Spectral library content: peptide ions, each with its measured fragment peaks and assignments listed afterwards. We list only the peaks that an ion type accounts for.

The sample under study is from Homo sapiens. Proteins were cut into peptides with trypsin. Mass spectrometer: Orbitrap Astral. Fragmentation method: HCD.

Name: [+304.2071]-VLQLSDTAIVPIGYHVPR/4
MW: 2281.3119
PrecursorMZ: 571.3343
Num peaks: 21
157.132 11 int. AI-CO
185.129 12 int. AI
254.651 11 y4++
268.165 12 int. PIG
270.109 12 int. DTA-H2O
272.171 17 y2
288.118 10 int. DTA
376.288 12 a1
404.281 43 b1
469.761 51 y8++
508.294 10 y4
517.368 69 b2
519.296 16 y9++
645.423 77 b3
667.358 9 int. PIGYHV
728.384 52 y6
758.505 13 b4
841.461 14 y7
938.521 100 y8
1037.593 20 y9
1150.674 11 y10
Certainty: secure

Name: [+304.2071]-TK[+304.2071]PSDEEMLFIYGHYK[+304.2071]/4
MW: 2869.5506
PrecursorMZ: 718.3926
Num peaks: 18
110.072 39 imm H
120.081 29 imm F
136.076 15 imm Y
305.213 13 whole tag
376.222 11 y3++
404.733 17 y4++
406.260 9 b1
419.783 17 b2++
451.319 19 y1
558.204 9 int. PSDEE
569.338 17 b5++
614.381 50 y2
633.860 19 b6++
698.380 47 b7++
763.903 100 b8++
808.465 14 y4
820.446 25 b9++
893.978 23 b10++
Certainty: secure

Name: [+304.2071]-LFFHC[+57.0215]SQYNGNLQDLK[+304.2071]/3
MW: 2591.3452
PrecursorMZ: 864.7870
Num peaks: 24
110.071 83 imm H
120.080 31 imm F
305.214 38 whole tag
376.128 13 int. C[+57.0215]SQ
418.298 100 b1
425.251 31 b4++
451.319 83 y1
505.262 48 b5++
548.783 12 b6++
564.406 28 y2
565.365 49 b2
603.804 29 b7-H2O++
612.808 59 b7++
679.431 59 y3
684.435 25 a3
694.339 13 b8++
712.435 42 b3
779.868 23 b10++
807.488 17 y4
821.501 20 a4
828.379 19 b11-NH3++
849.498 27 b4
884.921 13 b12-NH3++
920.576 31 y5
Certainty: secure

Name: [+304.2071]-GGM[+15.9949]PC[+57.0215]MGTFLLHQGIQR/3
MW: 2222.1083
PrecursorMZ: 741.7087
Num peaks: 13
110.071 76 imm H
120.081 53 imm F
369.703 25 y6++
419.255 33 b2
473.284 66 y4
566.292 76 b3
601.339 54 y5
738.402 100 y6
851.484 58 y7
964.560 27 y8
1111.642 37 y9
1212.686 25 y10
1269.705 64 y11
Certainty: secure

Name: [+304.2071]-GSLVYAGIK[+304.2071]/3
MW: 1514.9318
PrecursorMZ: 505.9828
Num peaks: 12
136.075 82 imm Y
235.107 8 int. YA
292.129 8 int. YAG
362.233 7 b1
449.270 9 b2
451.318 87 y1
562.349 63 b3
564.402 9 y2
621.424 39 y3
633.425 11 a4
661.421 100 b4
952.542 14 b7
Certainty: secure